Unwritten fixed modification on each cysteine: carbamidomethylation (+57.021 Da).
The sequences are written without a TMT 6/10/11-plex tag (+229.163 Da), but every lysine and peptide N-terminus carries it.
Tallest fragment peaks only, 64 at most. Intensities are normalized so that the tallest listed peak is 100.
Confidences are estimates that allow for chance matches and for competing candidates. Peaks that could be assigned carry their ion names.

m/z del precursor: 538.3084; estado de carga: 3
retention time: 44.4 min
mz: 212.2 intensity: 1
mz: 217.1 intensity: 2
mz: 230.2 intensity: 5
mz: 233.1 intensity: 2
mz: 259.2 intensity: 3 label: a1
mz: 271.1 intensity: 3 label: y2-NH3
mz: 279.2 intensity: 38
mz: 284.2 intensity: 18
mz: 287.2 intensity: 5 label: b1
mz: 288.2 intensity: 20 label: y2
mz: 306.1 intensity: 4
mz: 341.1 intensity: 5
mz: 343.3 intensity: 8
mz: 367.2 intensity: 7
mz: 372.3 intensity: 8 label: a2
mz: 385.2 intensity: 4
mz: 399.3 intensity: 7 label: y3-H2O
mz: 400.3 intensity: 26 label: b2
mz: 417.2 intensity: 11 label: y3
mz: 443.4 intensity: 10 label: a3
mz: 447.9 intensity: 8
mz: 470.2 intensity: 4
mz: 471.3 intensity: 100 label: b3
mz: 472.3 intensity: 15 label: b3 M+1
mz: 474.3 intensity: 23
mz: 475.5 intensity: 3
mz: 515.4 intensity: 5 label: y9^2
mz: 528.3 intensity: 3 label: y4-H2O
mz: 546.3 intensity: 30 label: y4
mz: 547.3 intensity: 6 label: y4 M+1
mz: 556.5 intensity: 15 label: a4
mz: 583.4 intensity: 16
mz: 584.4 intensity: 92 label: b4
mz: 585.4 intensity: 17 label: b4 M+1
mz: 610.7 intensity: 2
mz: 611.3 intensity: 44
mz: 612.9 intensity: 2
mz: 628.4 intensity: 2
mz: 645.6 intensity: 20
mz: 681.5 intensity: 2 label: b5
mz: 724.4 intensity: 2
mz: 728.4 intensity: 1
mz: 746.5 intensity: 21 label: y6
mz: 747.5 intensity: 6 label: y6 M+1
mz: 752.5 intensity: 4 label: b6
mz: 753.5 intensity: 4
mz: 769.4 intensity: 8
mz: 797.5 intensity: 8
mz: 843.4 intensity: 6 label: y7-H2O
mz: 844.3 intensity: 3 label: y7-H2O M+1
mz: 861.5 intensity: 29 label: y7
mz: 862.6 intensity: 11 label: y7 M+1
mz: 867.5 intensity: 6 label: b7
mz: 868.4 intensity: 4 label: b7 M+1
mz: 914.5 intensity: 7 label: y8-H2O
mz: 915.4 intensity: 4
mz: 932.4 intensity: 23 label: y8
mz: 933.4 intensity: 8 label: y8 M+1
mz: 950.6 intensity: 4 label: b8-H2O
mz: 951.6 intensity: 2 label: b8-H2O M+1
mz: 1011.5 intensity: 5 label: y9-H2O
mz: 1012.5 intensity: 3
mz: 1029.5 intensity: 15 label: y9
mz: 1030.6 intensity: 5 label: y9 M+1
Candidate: GIALPADTVEELR
Est. probability: 99%
Calculated monoisotopic mass: 1611.9035 Da
Share of listed intensity explained: 68%
Bonds covered: 10 of 12
Measured neutral mass: 1611.903 Da
Residues the ladder does not order: T8-V9, L12-R13

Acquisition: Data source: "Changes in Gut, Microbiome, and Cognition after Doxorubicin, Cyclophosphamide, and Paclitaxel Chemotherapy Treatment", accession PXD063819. The sample analysed here came from Mus musculus. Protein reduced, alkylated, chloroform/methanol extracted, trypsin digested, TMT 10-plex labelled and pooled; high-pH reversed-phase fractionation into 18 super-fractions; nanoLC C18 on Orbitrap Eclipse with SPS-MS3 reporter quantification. The digestion used trypsin. The instrument used was Orbitrap Eclipse. MS2 resolution: low (0.5 m/z tolerance).